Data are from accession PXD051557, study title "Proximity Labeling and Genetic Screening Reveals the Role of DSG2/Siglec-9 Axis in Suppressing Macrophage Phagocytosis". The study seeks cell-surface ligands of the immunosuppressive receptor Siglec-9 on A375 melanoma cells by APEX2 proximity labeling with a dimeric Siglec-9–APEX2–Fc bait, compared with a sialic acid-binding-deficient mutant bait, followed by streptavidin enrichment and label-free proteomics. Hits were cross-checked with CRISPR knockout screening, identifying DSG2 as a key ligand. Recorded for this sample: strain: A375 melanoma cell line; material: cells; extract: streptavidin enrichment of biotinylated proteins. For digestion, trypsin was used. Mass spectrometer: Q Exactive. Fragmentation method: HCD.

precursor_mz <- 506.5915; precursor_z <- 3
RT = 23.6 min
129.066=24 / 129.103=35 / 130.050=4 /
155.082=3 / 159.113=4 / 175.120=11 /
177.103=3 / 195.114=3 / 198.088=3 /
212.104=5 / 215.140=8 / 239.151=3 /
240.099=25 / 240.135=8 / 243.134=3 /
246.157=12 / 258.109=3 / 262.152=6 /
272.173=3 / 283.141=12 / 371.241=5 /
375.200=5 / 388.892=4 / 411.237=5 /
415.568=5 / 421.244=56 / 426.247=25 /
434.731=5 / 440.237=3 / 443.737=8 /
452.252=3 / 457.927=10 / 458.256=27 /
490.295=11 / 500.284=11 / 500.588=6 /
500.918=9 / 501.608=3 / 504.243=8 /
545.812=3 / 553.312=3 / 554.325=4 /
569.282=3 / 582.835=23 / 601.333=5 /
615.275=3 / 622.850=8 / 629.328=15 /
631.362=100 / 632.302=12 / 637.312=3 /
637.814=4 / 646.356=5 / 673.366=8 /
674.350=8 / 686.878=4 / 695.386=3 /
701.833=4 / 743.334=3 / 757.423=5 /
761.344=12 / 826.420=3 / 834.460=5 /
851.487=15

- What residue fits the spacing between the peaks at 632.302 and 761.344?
  The observed gap, 129.042, agrees with the residue mass of glutamate (E), 129.043.

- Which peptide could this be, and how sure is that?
  RTLEEKEQEEAR [0.99]

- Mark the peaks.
  y1 = 175.120, y2 = 246.157, b3 = 371.241, y3 = 375.200, b7-H2O 2+ = 434.731, b7 2+ = 443.737, b4 = 500.284, p-H2O 3+ = 500.588, p-NH3 3+ = 500.918, y4 = 504.243, a5 = 601.333, y5-NH3 = 615.275, b5 = 629.328, y5 = 632.302, y6-H2O = 743.334, b6 = 757.423, y6 = 761.344

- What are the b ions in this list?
  b3, b4, b5, b6 and b7.

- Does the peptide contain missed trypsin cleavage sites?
  Number missed: 2, directly after R1 and K6.

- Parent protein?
  Probable ATP-dependent RNA helicase DDX23 (DDX23, Q9BUQ8), residues 328 to 339.

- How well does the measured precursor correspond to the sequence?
  Error +3.0 ppm vs. calculated m/z 506.5900.